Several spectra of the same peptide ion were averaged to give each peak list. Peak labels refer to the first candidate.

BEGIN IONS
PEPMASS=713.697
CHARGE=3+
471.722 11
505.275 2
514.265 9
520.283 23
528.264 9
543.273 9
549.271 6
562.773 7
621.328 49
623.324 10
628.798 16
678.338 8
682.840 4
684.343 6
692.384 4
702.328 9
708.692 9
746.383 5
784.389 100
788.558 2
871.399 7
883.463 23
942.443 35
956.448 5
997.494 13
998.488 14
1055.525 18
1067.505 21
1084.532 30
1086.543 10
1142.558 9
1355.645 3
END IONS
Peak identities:
471.72 → b9^2+
520.28 → y4
528.26 → b10^2+
543.27 → b5
562.77 → b11-18^2+
621.33 → y5
628.80 → b12^2+
678.34 → b13^2+
682.84 → y12-18^2+
784.39 → y6
871.40 → b8
883.46 → y7
942.44 → b9
997.49 → y8
998.49 → y8 isotope
1055.53 → b10
1067.51 → y9-17
1084.53 → y9
1142.56 → b11
1355.65 → b13
Best match: IKEGDVDNALSNVYTTLMR [high]
Calculated monoisotopic mass: 2138.0678 Da
Explained intensity: 84%
Bond coverage: 9 of 18

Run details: Sampled organism(s): Zea mays. The peptide ions were fragmented by CID.